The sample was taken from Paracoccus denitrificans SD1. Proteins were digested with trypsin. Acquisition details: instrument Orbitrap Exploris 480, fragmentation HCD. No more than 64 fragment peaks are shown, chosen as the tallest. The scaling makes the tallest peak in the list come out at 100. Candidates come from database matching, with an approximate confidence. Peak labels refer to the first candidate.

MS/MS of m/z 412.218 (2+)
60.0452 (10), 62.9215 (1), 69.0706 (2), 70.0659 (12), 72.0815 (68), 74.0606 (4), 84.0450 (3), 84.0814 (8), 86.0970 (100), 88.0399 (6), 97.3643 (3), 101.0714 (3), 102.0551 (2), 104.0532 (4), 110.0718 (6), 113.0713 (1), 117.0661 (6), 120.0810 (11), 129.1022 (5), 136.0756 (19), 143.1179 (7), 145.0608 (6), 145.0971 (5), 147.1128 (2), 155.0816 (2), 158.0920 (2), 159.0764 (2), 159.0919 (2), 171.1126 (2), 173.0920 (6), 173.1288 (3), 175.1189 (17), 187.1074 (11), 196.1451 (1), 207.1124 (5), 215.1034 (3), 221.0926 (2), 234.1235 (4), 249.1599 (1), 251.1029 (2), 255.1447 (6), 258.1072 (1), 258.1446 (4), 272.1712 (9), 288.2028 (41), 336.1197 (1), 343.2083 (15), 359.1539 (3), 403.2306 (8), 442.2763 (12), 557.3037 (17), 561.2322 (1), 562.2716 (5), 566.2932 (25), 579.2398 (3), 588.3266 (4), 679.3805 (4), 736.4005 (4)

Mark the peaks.
175.12 y1 +R, 288.20 y2 +I, 403.23 y3 +D, 566.29 y4 +Y, 679.38 y5 +I, 736.40 y6 +G, 145.06 b2 +SG, 258.14 b3 +I, 158.09 y1-NH3, 60.05 a1, 117.07 a2, 143.12 internal-GI-CO, 171.11 internal-GI, 86.10 Imm-L/I, 88.04 Imm-D, 136.08 Imm-Y

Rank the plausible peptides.
SGIYDIR (99%)

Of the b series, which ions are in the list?
b2 and b3.